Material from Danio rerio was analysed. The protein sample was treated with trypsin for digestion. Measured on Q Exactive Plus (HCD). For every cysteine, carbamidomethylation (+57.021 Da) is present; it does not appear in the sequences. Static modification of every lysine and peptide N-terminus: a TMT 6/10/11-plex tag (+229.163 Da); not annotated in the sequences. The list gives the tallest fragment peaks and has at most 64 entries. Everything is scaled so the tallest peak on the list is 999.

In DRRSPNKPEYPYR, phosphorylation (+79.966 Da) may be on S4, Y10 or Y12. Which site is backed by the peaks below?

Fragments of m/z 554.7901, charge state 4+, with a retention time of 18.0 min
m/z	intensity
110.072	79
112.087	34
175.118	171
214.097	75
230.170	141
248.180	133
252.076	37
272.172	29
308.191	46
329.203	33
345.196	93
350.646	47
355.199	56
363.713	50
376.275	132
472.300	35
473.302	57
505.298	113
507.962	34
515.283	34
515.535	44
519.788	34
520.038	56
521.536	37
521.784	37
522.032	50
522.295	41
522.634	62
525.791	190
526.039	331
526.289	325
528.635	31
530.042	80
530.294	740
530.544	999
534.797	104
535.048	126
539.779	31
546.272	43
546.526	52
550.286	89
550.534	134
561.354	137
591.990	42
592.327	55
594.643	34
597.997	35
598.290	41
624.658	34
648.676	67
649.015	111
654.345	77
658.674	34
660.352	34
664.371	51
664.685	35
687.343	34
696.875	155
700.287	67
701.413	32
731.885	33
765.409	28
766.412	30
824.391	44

S4 is the site: DRRS(+79.97)PNKPEYPYR. Modification at S4 explains y4 at 598.290, b7++ at 696.875 and b4 at 824.391; modification at Y10 does not. The fragment evidence, y4 at 598.290, b7++ at 696.875 and b4 at 824.391, agrees with S4 but not with Y12.

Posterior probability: 99%
Ion assignments:
y1: 175.118
y4: 598.290
y12+++: 624.658
b1: 345.196
b3++: 329.203
b4: 824.391
b7++: 696.875
b10+++: 594.643
b4-H3PO4++: 363.713
a2: 473.302
precursor-H3PO4++++: 530.294
precursor-H2O++++: 550.286
precursor-NH3++++: 550.534
immonium R-NH3: 112.087
cleaved tag: 230.170
precursor-H3PO4++++ M+1: 530.544